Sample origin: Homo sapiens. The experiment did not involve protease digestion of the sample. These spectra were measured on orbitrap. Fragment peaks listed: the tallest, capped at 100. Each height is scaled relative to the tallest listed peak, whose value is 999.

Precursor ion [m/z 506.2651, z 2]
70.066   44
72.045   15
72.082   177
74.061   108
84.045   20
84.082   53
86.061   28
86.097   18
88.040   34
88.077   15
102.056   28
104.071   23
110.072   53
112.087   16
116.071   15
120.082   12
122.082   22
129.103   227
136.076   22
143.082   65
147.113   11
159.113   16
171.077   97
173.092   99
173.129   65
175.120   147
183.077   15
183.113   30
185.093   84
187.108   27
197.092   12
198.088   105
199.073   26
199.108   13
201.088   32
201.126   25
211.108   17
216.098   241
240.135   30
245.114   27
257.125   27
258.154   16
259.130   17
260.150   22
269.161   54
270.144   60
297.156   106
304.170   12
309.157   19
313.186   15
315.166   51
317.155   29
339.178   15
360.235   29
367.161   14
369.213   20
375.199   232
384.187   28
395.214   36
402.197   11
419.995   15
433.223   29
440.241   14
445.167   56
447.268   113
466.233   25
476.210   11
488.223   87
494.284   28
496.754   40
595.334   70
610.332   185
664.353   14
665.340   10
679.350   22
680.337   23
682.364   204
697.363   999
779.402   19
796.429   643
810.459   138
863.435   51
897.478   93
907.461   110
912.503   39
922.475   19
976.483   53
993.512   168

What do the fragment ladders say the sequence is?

Precursor: m/z 506.2651; charge: 2+; neutral mass: 1010.516 Da.

y fragments, read from the C-terminus, starting with one water and one proton (19.018):
y1 175.120: +156.102 = R
y3 360.235: +185.115 = possibly G + K
y4 447.268: +87.033 = S
y5 610.332: +163.064 = Y
y6 697.363: +87.031 = S
y7 796.429: +99.066 = V
y8 897.478: +101.049 = T
MH+ minus the last y ion: 114.04 = N

Reading the b ions from the N-terminus, with a proton (1.007) as the start:
b2 216.098: +215.091 = possibly N + T, or Q + S
b3 315.166: +99.068 = V
b4 402.197: +87.031 = S

So far the sequence reads NTVSYS{185.115}R, with masses in place of the unread parts.

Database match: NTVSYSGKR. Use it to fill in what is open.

GK accounts for the 185.115 gap (calc. 185.116).
The peptide's calculated mass is 1010.515 Da.

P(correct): 99%
Annotation:
V immonium 72.082
T immonium 74.061
K-NH3 immonium 84.082
R-NH3 immonium 112.087
Y immonium 136.076
internal VS-CO 159.113
y1 175.120
internal VS 187.108
b2-H2O 198.088
b2-NH3 199.073
b2 216.098
b3-H2O 297.156
b3 315.166
y3 360.235
b4-H2O 384.187
b4 402.197
y8-H2O 2+ 440.241
y4 447.268
y5 610.332
y6-H2O 679.350
y6-NH3 680.337
y6 697.363
y7-NH3 779.402
y7 796.429
y8 897.478